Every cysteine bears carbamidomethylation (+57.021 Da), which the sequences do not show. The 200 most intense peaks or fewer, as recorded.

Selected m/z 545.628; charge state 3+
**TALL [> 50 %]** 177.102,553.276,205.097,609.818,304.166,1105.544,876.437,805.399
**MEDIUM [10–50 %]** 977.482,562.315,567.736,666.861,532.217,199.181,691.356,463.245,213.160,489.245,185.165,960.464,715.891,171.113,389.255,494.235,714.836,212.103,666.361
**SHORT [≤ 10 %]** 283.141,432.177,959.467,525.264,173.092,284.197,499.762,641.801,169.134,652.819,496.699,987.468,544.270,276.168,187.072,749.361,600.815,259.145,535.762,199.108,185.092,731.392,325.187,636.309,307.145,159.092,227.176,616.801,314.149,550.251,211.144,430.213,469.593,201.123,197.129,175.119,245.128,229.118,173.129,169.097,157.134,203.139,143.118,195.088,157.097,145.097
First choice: GFVLLGATANEVRCK [very high, 99%]
Elemental formula: C71H119N21O21S
Calculated monoisotopic mass: 1633.8610 Da
Matched intensity: 73%
Cleavages seen: 11 of 14
Neutral mass: 1633.862 Da
Annotation:
- 177.102: a2+
- 553.276: y10++
- 205.097: b2+
- 609.818: y11++
- 304.166: b3+
- 1105.544: y10+
- 876.437: y7+
- 805.399: y6+
- 977.482: y8+
- 562.315: y4+
- 199.181: int. LL-CO
- 691.356: y5+
- 463.245: y3+
- 213.160: int. VL
- 489.245: y8++
- 185.165: int. VL-CO
- 960.464: y8-NH3+
- 715.891: y13++
- 171.113: int. LG
- 666.361: y12++
- 959.467: y8-H2O+
- 173.092: int. AT
- 284.197: int. LLG
- 276.168: a3+
- 600.815: y11-H2O++
- 307.145: y2+
- 227.176: int. LL
- 430.213: y7-NH3++
- 201.123: int. EV-CO
- 229.118: int. EV
- 143.118: int. LG-CO
- 145.097: int. AT-CO

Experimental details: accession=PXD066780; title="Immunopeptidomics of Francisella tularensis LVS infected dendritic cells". The workflow contained no protease digestion step. These spectra were measured on Q Exactive.